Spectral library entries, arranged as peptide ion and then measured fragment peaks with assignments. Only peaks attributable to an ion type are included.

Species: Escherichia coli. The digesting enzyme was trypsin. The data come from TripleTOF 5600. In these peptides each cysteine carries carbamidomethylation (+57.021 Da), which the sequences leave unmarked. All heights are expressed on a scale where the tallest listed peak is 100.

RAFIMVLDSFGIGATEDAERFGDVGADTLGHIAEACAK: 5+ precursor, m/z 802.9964
84.08 6 immonium K-NH3
86.09 12 immonium L/I
110.07 7 immonium H
120.08 25 immonium F
218.15 7 y2
228.13 9 internal-GIG
229.12 6 internal-LD
292.13 8 internal-SFG
378.18 9 y3
449.22 18 y4
460.30 6 a4
488.30 17 b4
560.25 6 y5-H2O
578.25 7 y5
591.35 11 a5
619.33 37 b5
649.29 24 y6
718.41 47 b6
762.39 19 y7
831.49 23 b7
845.06 9 y24^3
845.40 16 y24^3 iso1
944.45 16 y28^3
946.51 12 b8
956.47 21 y9
993.46 8 y29^3
1015.54 41 b9-H2O
1033.56 41 b9
1069.55 10 y10
1162.62 6 b10-H2O
1170.60 11 y11
1180.63 11 b10
1219.64 11 b11-H2O
1237.63 9 b11
1267.10 6 y24^2
1319.62 6 b25-NH3^2
1512.76 11 y15
2661.22 100 y26
Certainty: firm, 99%